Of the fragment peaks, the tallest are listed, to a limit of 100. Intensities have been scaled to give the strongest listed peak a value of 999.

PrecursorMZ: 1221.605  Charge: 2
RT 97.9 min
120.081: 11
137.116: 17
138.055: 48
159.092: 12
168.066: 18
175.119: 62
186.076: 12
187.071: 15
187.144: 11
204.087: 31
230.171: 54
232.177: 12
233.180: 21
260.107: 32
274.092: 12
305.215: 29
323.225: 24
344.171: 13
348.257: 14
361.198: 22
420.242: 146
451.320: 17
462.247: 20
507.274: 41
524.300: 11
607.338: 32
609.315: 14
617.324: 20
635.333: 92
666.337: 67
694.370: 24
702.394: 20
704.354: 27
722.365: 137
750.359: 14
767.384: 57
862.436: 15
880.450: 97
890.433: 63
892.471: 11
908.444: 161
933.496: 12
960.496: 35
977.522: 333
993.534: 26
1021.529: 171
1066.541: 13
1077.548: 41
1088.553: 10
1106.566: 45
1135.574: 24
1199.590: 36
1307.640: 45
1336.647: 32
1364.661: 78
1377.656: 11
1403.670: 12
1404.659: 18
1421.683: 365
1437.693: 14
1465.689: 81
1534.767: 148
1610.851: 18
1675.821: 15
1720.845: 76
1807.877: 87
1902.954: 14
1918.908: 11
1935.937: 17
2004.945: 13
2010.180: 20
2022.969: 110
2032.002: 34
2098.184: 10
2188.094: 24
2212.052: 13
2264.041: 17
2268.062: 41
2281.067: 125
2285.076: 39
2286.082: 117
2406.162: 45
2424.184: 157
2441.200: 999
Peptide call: [+304.2071]-DSQSWIGGSNEPLTGFTWR
Posterior probability: 0.99
Mods: a TMTpro tag on the N-terminus; Intensity explained: 57%; Bonds covered: 16 of 18; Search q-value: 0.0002; Order not fixed by the main ion series: S9-N10, P12-L13
Peak identities: 175.119 [y1]; 361.198 [y2]; 462.247 [y3]; 609.315 [y4]; 666.337 [y5]; 767.384 [y6]; 977.522 [y8]; 1106.566 [y9]; 1307.640 [y11]; 1364.661 [y12]; 1421.683 [y13]; 1534.767 [y14]; 1720.845 [y15]; 1807.877 [y16]; 1935.937 [y17]; 2022.969 [y18]; 420.242 [b1]; 507.274 [b2]; 635.333 [b3]; 722.365 [b4]; 908.444 [b5]; 1021.529 [b6]; 1135.574 [b8]; 1336.647 [b10]; 1465.689 [b11]; 1675.821 [b13]; 344.171 [y2-NH3]; 750.359 [y6-NH3]; 960.496 [y8-NH3]; 1088.553 [y9-H2O]; 1403.670 [y13-H2O]; 1404.659 [y13-NH3]; 1918.908 [y17-NH3]; 2004.945 [y18-H2O]; 617.324 [b3-H2O]; 704.354 [b4-H2O]; 890.433 [b5-H2O]; 607.338 [a3]; 694.370 [a4]; 880.450 [a5]; 993.534 [a6]; 1437.693 [a11]; 120.081 [F immonium]; 159.092 [W immonium]; 305.215 [whole tag]

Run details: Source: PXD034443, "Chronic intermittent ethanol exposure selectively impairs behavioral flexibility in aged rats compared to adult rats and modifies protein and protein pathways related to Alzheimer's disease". The sample material stems from Rattus norvegicus. Experimental condition: material: hippocampus; time: young adult (8 weeks old at start); tmt mix: ethanol gavage and water gavage rats; fraction: 3. Proteolysis: trypsin. Tandem mass spectra were obtained on Q Exactive HF.